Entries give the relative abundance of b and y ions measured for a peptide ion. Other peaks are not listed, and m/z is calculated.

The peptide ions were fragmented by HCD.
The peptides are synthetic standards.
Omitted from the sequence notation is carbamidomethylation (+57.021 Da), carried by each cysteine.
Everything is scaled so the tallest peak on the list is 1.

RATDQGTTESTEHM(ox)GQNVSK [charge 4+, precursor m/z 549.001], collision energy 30
-----
1. 147.113 -> 0.11 = y1
2. 234.145 -> 0.30 = y2
3. 286.643 -> 0.23 = b5^2
4. 315.154 -> 0.15 = b6^2
5. 329.193 -> 0.11 = b3
6. 365.678 -> 0.12 = b7^2
7. 444.220 -> 0.94 = b4
8. 458.719 -> 0.11 = y8^2
9. 488.553 -> 0.07 = y13^3
10. 522.235 -> 0.08 = y14^3
11. 523.240 -> 0.11 = y9^2
12. 524.239 -> 0.33 = b10^2
13. 572.279 -> 0.37 = b5
14. 573.764 -> 0.14 = y10^2
15. 617.280 -> 0.74 = y11^2
16. 629.300 -> 0.67 = b6
17. 632.336 -> 0.18 = y6
18. 681.801 -> 0.53 = y12^2
19. 730.348 -> 0.11 = b7
20. 732.325 -> 1.00 = y13^2
21. 779.372 -> 0.23 = y7
22. 782.849 -> 0.24 = y14^2
23. 811.360 -> 0.37 = y15^2
24. 916.431 -> 0.09 = y8
-----

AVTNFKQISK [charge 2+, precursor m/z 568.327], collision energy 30
-----
1. 147.113 -> 0.28 = y1
2. 171.113 -> 0.47 = b2
3. 234.145 -> 0.49 = y2
4. 272.160 -> 0.08 = b3
5. 347.229 -> 0.08 = y3
6. 386.203 -> 0.04 = b4
7. 432.751 -> 0.16 = y7^2
8. 475.287 -> 0.17 = y4
9. 483.274 -> 1.00 = y8^2
10. 532.809 -> 0.21 = y9^2
11. 603.382 -> 0.18 = y5
12. 661.367 -> 0.02 = b6
13. 750.451 -> 0.28 = y6
14. 789.425 -> 0.10 = b7
15. 864.494 -> 0.29 = y7
16. 902.509 -> 0.06 = b8
17. 965.541 -> 0.75 = y8
18. 989.541 -> 0.02 = b9
-----

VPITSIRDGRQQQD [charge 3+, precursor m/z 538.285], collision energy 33
-----
1. 134.045 -> 0.05 = y1
2. 197.128 -> 0.07 = b2
3. 558.281 -> 0.02 = y9^2
4. 601.797 -> 0.10 = y10^2
5. 652.321 -> 1.00 = y11^2
6. 708.863 -> 0.66 = y12^2
7. 731.343 -> 0.11 = y6
8. 757.390 -> 0.57 = y13^2
-----

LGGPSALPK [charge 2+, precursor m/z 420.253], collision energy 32
-----
1. 147.113 -> 0.09 = y1
2. 171.113 -> 0.35 = b2
3. 228.134 -> 0.09 = b3
4. 244.166 -> 0.82 = y2
5. 306.689 -> 0.28 = y6^2
6. 325.187 -> 0.01 = b4
7. 335.200 -> 0.06 = y7^2
8. 357.250 -> 0.15 = y3
9. 412.219 -> 0.01 = b5
10. 428.287 -> 0.08 = y4
11. 483.256 -> 0.30 = b6
12. 515.319 -> 0.22 = y5
13. 596.340 -> 0.01 = b7
14. 612.372 -> 0.16 = y6
15. 669.393 -> 0.32 = y7
16. 726.414 -> 1.00 = y8
-----

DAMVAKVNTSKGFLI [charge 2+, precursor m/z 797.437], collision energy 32
-----
1. 132.102 -> 0.04 = y1
2. 187.071 -> 0.24 = b2
3. 245.186 -> 0.16 = y2
4. 318.112 -> 1.00 = b3
5. 417.180 -> 0.40 = b4
6. 488.217 -> 0.21 = b5
7. 553.832 -> 0.07 = y10^2
8. 577.371 -> 0.11 = y5
9. 589.351 -> 0.12 = y11^2
10. 601.814 -> 0.15 = b12^2
11. 616.312 -> 0.04 = b6
12. 638.885 -> 0.08 = y12^2
13. 664.403 -> 0.09 = y6
14. 675.348 -> 0.10 = b13^2
15. 704.405 -> 0.08 = y13^2
16. 715.381 -> 0.26 = b7
17. 731.890 -> 0.07 = b14^2
18. 739.924 -> 0.06 = y14^2
19. 765.451 -> 0.07 = y7
20. 829.424 -> 0.07 = b8
21. 879.493 -> 0.21 = y8
22. 930.471 -> 0.06 = b9
23. 978.562 -> 0.21 = y9
24. 1017.503 -> 0.05 = b10
25. 1106.657 -> 0.19 = y10
26. 1177.694 -> 0.27 = y11
27. 1202.620 -> 0.03 = b12
-----

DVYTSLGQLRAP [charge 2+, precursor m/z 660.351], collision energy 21
-----
1. 116.071 -> 0.33 = y1
2. 187.108 -> 0.62 = y2
3. 215.103 -> 0.22 = b2
4. 343.209 -> 0.32 = y3
5. 378.166 -> 0.24 = b3
6. 421.248 -> 0.02 = y8^2
7. 456.293 -> 0.32 = y4
8. 471.772 -> 0.06 = y9^2
9. 479.214 -> 0.28 = b4
10. 553.304 -> 0.73 = y10^2
11. 566.246 -> 0.08 = b5
12. 567.301 -> 0.29 = b10^2
13. 584.352 -> 0.16 = y5
14. 602.820 -> 0.32 = b11^2
15. 641.373 -> 1.00 = y6
16. 679.330 -> 0.19 = b6
17. 736.351 -> 0.07 = b7
18. 754.457 -> 0.30 = y7
19. 841.489 -> 0.45 = y8
20. 864.410 -> 0.10 = b8
21. 942.537 -> 0.36 = y9
22. 977.494 -> 0.12 = b9
23. 1105.600 -> 0.16 = y10
24. 1133.595 -> 0.33 = b10
25. 1204.632 -> 0.27 = b11
-----

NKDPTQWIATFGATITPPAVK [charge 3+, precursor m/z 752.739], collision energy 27
-----
1. 147.113 -> 0.27 = y1
2. 159.113 -> 0.16 = y3^2
3. 243.145 -> 0.15 = b2
4. 358.172 -> 0.17 = b3
5. 414.271 -> 0.14 = y4
6. 435.709 -> 0.22 = b7^2
7. 511.324 -> 1.00 = y5
8. 527.769 -> 0.19 = b9^2
9. 612.372 -> 0.90 = y6
10. 684.331 -> 0.25 = b6
11. 725.456 -> 0.21 = y7
12. 766.381 -> 0.15 = b14^2
13. 826.503 -> 0.42 = y8
14. 870.410 -> 0.31 = b7
15. 954.562 -> 0.80 = y10
16. 983.495 -> 0.28 = b8
17. 1101.630 -> 0.23 = y11
18. 1202.678 -> 0.18 = y12
19. 1273.715 -> 0.19 = y13
-----

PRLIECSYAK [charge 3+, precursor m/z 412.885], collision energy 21
-----
1. 147.113 -> 0.14 = y1
2. 184.126 -> 0.05 = b3^2
3. 191.110 -> 0.01 = y3^2
4. 218.150 -> 0.15 = y2
5. 234.626 -> 0.05 = y4^2
6. 240.668 -> 0.21 = b4^2
7. 254.161 -> 0.13 = b2
8. 305.190 -> 0.85 = b5^2
9. 314.642 -> 0.25 = y5^2
10. 367.245 -> 0.31 = b3
11. 379.163 -> 0.07 = y6^2
12. 381.213 -> 0.28 = y3
13. 385.205 -> 0.32 = b6^2
14. 428.721 -> 0.05 = b7^2
15. 468.245 -> 0.77 = y4
16. 480.329 -> 0.52 = b4
17. 492.247 -> 0.02 = y8^2
18. 510.253 -> 0.03 = b8^2
19. 545.771 -> 0.03 = b9^2
20. 570.298 -> 0.14 = y9^2
21. 609.372 -> 0.45 = b5
22. 628.276 -> 1.00 = y5
23. 757.319 -> 0.49 = y6
24. 769.403 -> 0.04 = b6
25. 856.435 -> 0.07 = b7
26. 870.403 -> 0.02 = y7
27. 1019.498 -> 0.02 = b8
-----

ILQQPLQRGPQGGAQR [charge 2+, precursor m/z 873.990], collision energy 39
-----
1. 175.119 -> 0.89 = y1
2. 227.175 -> 0.48 = b2
3. 303.178 -> 0.08 = y2
4. 355.234 -> 0.64 = b3
5. 431.236 -> 0.12 = y4
6. 483.293 -> 0.10 = b4
7. 488.258 -> 0.22 = y5
8. 527.779 -> 0.15 = y10^2
9. 616.316 -> 0.09 = y6
10. 632.847 -> 0.27 = y12^2
11. 696.876 -> 0.06 = y13^2
12. 713.369 -> 0.32 = y7
13. 760.906 -> 0.11 = y14^2
14. 770.390 -> 1.00 = y8
15. 817.448 -> 0.13 = y15^2
16. 977.589 -> 0.14 = b8
17. 1034.611 -> 0.07 = b9
18. 1572.860 -> 0.07 = b15
-----